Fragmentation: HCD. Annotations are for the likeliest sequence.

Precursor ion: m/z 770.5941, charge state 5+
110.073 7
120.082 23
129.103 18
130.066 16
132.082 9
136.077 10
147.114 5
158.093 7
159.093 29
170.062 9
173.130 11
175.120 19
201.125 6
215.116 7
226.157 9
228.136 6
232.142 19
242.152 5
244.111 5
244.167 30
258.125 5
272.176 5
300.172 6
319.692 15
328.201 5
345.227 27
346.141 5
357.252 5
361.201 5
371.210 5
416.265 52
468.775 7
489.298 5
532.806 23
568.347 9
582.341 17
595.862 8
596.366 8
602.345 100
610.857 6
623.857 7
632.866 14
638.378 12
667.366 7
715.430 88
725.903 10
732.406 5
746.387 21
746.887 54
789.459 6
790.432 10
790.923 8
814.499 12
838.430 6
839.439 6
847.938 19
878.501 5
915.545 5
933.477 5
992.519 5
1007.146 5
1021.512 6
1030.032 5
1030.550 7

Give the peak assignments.
ion	m/z
y1	175.120
y2	232.142
y3	345.227
y4	416.265
y5	602.345
y6	715.430
y7	814.499
y8	915.545
y17++	933.477
b5	638.378
b5++	319.692
b8++	468.775
b9++	532.806
b10++	582.341
b11++	632.866
b12++	725.903
b13++	790.432
b14++	847.938
y1-NH3	158.093
y2-NH3	215.116
y3-NH3	328.201
b11-H2O++	623.857
internal VT-CO	173.130
internal VT	201.125
internal QV	228.136
internal QL	242.152
internal WA	258.125
internal LW-CO	272.176
internal LW	300.172
internal LWA	371.210
imm(F)	120.082
imm(W)	159.093

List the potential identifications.
1. RRLPDGQLQVTWEDSTTGKEDTGTFDTVLWAIGR | very strong, 99%